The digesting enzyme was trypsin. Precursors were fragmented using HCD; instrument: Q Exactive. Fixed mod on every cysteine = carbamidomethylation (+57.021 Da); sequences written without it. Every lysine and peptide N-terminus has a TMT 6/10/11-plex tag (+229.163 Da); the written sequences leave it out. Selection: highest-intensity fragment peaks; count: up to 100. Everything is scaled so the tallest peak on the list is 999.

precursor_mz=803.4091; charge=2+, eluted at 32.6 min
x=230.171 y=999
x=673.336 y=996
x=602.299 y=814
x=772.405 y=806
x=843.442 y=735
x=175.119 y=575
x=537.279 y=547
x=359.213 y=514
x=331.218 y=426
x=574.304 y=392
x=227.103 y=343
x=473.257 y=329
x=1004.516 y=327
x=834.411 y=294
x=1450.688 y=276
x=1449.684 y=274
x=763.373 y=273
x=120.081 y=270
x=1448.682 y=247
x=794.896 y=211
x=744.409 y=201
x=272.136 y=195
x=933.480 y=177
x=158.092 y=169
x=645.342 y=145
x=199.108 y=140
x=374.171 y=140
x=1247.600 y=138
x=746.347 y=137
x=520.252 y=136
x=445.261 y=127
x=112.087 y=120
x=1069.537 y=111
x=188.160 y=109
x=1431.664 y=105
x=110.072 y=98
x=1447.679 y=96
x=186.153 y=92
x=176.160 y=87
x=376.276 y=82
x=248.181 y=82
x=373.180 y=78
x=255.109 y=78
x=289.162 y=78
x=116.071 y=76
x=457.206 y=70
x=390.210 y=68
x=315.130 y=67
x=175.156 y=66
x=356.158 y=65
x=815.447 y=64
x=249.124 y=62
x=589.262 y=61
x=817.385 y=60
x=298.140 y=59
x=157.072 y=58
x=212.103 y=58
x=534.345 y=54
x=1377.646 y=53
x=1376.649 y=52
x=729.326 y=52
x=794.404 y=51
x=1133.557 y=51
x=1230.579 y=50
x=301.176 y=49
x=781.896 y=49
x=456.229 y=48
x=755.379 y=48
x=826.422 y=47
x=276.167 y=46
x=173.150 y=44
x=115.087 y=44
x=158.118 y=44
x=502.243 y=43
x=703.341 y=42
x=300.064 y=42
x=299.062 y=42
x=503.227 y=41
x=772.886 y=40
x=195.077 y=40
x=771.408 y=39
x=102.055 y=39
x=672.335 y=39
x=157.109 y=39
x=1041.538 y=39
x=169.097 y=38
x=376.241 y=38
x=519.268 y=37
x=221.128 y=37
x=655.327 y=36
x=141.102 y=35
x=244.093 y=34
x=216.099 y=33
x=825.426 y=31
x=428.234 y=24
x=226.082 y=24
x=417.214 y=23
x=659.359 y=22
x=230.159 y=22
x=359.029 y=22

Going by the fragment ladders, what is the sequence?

Precursor at m/z 803.4091 and 2+, hence neutral mass 1604.804 Da.

y ladder, read from the C-terminal end, beginning with water plus a proton (19.018):
y1 175.119: +156.101 = R
y2 289.162: +114.043 = N
y3 390.210: +101.048 = T
y4 537.279: +147.069 = F
y6 763.373: +226.094 = a gap that may be E + P (this step gives no order)
y7 834.411: +71.038 = A
y8 933.480: +99.069 = V
y9 1004.516: +71.036 = A
y10 1133.557: +129.041 = E
y11 1247.600: +114.043 = N
Interval from the last y ion to the full peptide (MH+): 358.21 = E with the terminal +229.16

b ions, from the N-terminus, starting at a proton (1.007):
b1 359.213: +358.206 = E with the terminal +229.16
b2 473.257: +114.044 = N
b3 602.299: +129.042 = E
b4 673.336: +71.037 = A
b5 772.405: +99.069 = V
b6 843.442: +71.037 = A
b8 1069.537: +226.095 = a gap that may be E + P (this step gives no order)

Reading, N- to C-terminus: ENEAVA[226.095]FTNR (unresolved stretches are given as masses).

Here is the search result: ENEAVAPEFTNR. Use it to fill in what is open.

PE accounts for the 226.095 gap (calc. 226.095).
Total: 1604.800 Da calculated, 1604.804 Da from the precursor.

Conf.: almost certain
Peak assignments:
immonium E: 102.055
immonium R-NH3: 112.087
immonium F: 120.081
internal-AP-CO: 141.102
y1-H2O: 157.109
y1-NH3: 158.092
internal-AP: 169.097
y1: 175.119
internal-PE-CO: 199.108
internal-TN: 216.099
internal-FT-CO: 221.128
internal-NE-H2O: 226.082
internal-PE: 227.103
tag ion: 230.171
internal-NE: 244.093
internal-FT: 249.124
y2-NH3: 272.136
y2: 289.162
internal-APE: 298.140
internal-NEA: 315.130
a1: 331.218
internal-PEF-H2O: 356.158
b1: 359.213
y3-NH3: 373.180
internal-PEF: 374.171
y3: 390.210
a2: 445.261
b2-NH3: 456.229
b2: 473.257
y4-H2O: 519.268
y4-NH3: 520.252
y4: 537.279
a3: 574.304
internal-PEFTN: 589.262
b3: 602.299
a4: 645.342
b4-H2O: 655.327
b4: 673.336
a5: 744.409
y6-NH3: 746.347
b5-NH3: 755.379
y6: 763.373
b5: 772.405
prec-H2O 2+: 794.404
prec-NH3 2+: 794.896
a6: 815.447
y7-NH3: 817.385
b6-H2O: 825.426
b6-NH3: 826.422
y7: 834.411
b6: 843.442
y8: 933.480
y9: 1004.516
a8: 1041.538
b8: 1069.537
y10: 1133.557
y11-NH3: 1230.579
y11: 1247.600